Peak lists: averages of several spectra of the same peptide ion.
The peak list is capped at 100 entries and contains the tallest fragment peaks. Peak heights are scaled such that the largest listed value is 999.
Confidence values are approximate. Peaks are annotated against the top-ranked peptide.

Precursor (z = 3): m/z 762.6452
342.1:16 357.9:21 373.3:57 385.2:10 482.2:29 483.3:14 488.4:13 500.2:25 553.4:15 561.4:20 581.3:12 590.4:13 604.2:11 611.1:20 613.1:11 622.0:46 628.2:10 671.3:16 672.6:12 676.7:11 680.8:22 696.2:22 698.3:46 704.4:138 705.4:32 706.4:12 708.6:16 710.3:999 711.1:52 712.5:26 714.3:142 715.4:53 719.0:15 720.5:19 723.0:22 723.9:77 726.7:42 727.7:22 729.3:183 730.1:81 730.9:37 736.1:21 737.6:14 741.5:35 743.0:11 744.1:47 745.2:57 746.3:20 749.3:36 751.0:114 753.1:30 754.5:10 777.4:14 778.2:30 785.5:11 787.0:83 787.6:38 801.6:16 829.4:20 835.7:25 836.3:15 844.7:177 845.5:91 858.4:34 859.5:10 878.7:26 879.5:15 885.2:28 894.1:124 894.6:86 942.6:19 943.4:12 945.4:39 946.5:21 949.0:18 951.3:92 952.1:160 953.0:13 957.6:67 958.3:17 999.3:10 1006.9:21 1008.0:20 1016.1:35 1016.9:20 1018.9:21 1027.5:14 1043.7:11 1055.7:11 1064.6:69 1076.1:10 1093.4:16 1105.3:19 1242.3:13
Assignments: 373.3 -> y3, 858.4 -> y8, 945.4 -> y9, 622.0 -> y11^2, 844.7 -> y15^2, 894.1 -> y16^2, 951.3 -> y17^2, 1016.1 -> y18^2, 1064.6 -> y19^2, 710.3 -> y19^3, 500.2 -> b5, 829.4 -> b8, 957.6 -> b18^2, 482.2 -> b5-H2O, 714.3 -> y6 or b7, 729.3 -> y13^2 or y20^3, 787.0 -> y14^2 or b15^2, 859.5 -> y8 M+1, 946.5 -> y9 M+1
Candidate: TGPEDVDDSQHC[Carbamidomethyl]SGSPEDTPR
Reliability: near certain, 99%
Modifications: carbamidomethylation on C12
Formula: C89H136N28O41S
Monoisotopic mass: 2284.9138 Da
Matched intensity: 51%
Residues whose order the peaks leave open: T1-G2, S9-Q10, H11-C12, G14-D18, T19-R21

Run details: The sample was taken from Rattus norvegicus. Acquired with CID fragmentation. Expect fragment mass errors of up to 0.5 m/z.